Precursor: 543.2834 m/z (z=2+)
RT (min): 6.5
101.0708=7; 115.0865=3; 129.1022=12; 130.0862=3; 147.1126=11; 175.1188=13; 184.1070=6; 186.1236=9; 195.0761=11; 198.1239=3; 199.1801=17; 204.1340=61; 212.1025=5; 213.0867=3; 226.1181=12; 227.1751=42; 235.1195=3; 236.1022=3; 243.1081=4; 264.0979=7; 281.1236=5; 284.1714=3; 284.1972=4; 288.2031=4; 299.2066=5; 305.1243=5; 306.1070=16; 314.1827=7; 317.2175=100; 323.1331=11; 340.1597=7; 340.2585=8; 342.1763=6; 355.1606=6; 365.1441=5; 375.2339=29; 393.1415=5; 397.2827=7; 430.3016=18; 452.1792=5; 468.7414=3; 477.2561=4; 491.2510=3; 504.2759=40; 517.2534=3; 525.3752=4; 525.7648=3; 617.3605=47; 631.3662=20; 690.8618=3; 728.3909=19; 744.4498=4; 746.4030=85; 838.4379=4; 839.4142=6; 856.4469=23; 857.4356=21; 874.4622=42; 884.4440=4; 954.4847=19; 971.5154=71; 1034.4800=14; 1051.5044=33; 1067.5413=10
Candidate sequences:
  NPQELESIR (almost certain, 99%)
Modified residues: none
Mass error: +0.9 ppm
Matched intensity: 50%
Bonds covered: 8 of 8
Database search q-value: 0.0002
Neutral mass: 1084.552 Da
Assignments: 101.0708 -> imm Q; 175.1188 -> y1; 184.1070 -> a2; 195.0761 -> b2-NH3; 198.1239 -> int PQ-CO; 212.1025 -> b2; 226.1181 -> int PQ; 288.2031 -> y2; 323.1331 -> b3-NH3; 340.1597 -> b3; 355.1606 -> int PQE; 375.2339 -> y3; 452.1792 -> b4-NH3; 477.2561 -> y8-H2O^2; 504.2759 -> y4; 617.3605 -> y5; 728.3909 -> y6-H2O; 746.4030 -> y6; 856.4469 -> y7-H2O; 857.4356 -> y7-NH3; 874.4622 -> y7; 954.4847 -> y8-NH3; 971.5154 -> y8

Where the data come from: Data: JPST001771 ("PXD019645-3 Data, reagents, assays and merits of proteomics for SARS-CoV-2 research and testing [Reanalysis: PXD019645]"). Proteins were proteolysed with trypsin. Spectrometer: Orbitrap Fusion Lumos.